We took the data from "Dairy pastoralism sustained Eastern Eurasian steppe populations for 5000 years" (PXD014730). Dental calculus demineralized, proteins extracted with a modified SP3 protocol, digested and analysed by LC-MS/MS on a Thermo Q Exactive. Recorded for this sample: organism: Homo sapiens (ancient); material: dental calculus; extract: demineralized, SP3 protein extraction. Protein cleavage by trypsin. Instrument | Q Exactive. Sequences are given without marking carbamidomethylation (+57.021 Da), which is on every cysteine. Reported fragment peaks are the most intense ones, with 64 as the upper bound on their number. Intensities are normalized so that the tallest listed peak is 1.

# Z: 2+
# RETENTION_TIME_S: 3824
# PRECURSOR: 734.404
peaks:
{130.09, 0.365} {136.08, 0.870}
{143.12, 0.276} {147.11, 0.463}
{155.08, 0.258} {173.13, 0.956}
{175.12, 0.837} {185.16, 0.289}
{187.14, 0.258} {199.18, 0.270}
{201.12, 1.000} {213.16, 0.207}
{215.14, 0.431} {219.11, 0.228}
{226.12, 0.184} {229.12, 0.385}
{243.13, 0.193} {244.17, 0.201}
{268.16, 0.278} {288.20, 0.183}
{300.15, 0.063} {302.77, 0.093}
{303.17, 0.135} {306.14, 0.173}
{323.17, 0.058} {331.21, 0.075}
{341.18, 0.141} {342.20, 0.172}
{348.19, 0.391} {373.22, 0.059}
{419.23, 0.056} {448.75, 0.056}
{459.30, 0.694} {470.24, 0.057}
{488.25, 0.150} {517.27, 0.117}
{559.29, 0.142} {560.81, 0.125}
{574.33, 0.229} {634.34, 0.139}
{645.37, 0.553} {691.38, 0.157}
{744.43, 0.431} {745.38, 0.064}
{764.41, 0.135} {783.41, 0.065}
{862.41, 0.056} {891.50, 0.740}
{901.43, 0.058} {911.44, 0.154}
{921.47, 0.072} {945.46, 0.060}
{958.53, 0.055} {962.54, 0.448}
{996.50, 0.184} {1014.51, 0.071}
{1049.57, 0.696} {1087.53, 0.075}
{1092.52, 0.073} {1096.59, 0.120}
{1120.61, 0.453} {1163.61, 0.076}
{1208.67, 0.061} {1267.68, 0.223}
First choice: SLFASAFVADGVRK
Probability correct: 99%
Close rivals: none found
Modifications: none | Share of listed intensity explained: 53% | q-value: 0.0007 | Observed mass: 1466.793 Da | Residues whose order the peaks leave open: S1-L2, G11-R13
Peak assignments: y1-17 (130.09), y1 (147.11), a2 (173.13), b2 (201.12), internal FA (219.11), internal FAS (306.14), b3 (348.19), b4 (419.23), y4 (459.30), b5-18 (488.25), b6-18 (559.29), y11^2 (560.81), y5 (574.33), y12^2 (634.34), y6 (645.37), y7 (744.43), y8 (891.50), y9 (962.54), y10 (1049.57), y11 (1120.61), y12 (1267.68)